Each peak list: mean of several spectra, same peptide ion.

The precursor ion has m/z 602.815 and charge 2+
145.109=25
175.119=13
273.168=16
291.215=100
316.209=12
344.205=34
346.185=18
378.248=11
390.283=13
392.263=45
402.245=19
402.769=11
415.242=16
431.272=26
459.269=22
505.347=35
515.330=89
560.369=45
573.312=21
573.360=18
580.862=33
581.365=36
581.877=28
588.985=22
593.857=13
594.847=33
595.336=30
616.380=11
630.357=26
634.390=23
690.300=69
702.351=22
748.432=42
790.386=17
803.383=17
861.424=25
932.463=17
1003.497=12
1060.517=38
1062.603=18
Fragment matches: [(175.12, "y1"), (402.25, "y3"), (515.33, "y4"), (630.36, "y5"), (790.39, "y6"), (861.42, "y7"), (932.46, "y8"), (1003.50, "y9"), (273.17, "b2"), (344.21, "b3"), (415.24, "b4"), (690.30, "b6"), (803.38, "b7"), (316.21, "a3"), (145.11, "intact tag")]
Leading candidate: (+144.10)-GAAAC(+57.02)DLVQR (99%)
Monoisotopic mass: 1203.6152 Da
Share of listed intensity explained: 36%
Backbone bonds with an ion: 8 of 9
Residues whose order the peaks leave open: V8-Q9

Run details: The sample analysed here came from Plasmodium falciparum. Fragmentation used: HCD.